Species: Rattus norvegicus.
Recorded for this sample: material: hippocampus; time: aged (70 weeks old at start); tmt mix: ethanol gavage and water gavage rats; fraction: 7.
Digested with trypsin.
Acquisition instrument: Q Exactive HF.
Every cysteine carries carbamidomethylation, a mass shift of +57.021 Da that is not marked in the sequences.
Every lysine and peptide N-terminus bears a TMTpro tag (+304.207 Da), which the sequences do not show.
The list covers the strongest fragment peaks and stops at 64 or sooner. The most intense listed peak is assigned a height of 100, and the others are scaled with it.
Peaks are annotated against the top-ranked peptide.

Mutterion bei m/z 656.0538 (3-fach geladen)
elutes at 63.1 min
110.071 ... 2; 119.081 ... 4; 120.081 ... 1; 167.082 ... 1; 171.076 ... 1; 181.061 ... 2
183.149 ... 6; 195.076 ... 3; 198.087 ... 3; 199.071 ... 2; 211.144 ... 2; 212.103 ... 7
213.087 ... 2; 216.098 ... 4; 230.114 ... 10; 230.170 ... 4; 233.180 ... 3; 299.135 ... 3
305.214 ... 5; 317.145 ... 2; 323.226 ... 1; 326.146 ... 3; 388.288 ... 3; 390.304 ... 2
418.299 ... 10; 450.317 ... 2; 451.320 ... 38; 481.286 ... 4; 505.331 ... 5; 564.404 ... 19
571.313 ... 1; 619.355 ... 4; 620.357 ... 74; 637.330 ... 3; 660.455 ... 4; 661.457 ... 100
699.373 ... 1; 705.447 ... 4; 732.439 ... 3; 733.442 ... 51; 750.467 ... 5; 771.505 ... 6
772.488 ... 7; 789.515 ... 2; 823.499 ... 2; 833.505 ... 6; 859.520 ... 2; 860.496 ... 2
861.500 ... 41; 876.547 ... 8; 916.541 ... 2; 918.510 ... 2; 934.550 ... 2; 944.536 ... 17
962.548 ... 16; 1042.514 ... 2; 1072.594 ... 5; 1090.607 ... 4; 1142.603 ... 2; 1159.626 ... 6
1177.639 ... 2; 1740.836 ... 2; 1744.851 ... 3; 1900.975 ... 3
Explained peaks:
internal PL-CO 183.149
internal QS-H2O 198.087
internal PL 211.144
internal QT-H2O 212.103
internal QS 216.098
internal QT 230.114
internal TQS-H2O 299.135
intact tag 305.214
internal TQS 317.145
a1 390.304
b1 418.299
y1 451.320
b2 505.331
y2 564.404
b3 620.357
y3 661.457
a4 705.447
b4 733.442
y4-H2O 771.505
y4-NH3 772.488
y4 789.515
a5 833.505
y5-NH3 859.520
b5 861.500
y5 876.547
a6 934.550
b6-H2O 944.536
b6 962.548
b7-H2O 1072.594
b7 1090.607
b8-H2O 1159.626
b8 1177.639
Peptide: LSDLQTQSQPLK
Certainty: 0.99
Theoretical neutral mass: 1965.1392 Da
Mass error: +0.2 ppm
Intensity explained: 86%
Bond coverage: 11 of 11
Source protein: Cyclin-dependent kinase-like 5 (Cdkl5, A0ABK0LP10)
Species: Rattus norvegicus